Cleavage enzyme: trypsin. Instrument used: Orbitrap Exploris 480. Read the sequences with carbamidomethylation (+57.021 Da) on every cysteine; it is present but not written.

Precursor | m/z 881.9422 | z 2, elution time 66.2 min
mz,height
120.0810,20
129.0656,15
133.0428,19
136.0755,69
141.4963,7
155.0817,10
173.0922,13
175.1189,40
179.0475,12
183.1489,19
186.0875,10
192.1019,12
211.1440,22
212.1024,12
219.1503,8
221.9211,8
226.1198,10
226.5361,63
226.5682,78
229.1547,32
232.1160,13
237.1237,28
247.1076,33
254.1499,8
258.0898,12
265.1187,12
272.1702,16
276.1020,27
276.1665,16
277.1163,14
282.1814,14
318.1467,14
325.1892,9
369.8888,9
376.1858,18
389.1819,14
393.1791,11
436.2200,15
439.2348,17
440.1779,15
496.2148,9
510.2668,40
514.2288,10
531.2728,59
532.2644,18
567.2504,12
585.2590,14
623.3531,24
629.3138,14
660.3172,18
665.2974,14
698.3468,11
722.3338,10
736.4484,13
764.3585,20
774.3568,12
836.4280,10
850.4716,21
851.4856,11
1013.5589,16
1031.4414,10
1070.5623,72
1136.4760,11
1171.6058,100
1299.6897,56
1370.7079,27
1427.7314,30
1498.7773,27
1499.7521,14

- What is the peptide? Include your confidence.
  YTAGAQTGYNIIAYTR
Assignment confidence: 0.99
Competing matches: none close

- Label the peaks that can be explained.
  y1 at 175.1189, y2 at 276.1665, y3 at 439.2348, y4 at 510.2668, y5 at 623.3531, y6 at 736.4484, y7 at 850.4716, y8 at 1013.5589, y9 at 1070.5623, y10 at 1171.6058, y11 at 1299.6897, y12 at 1370.7079, y13 at 1427.7314, y14 at 1498.7773, b2 at 265.1187, b4 at 393.1791, b2-H2O at 247.1076, b3-H2O at 318.1467, a2 at 237.1237, AG internal at 129.0656, TA-H2O internal at 155.0817, TA internal at 173.0922, imm(Y) at 136.0755

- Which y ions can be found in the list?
  y1, y2, y3, y4, y5, y6, y7, y8, y9, y10, y11, y12, y13 and y14.

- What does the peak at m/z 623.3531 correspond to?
  What appears at m/z 623.3531 is y5, namely the last 5 residues (IAYTR), charge 1+.

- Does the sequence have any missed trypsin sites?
  None.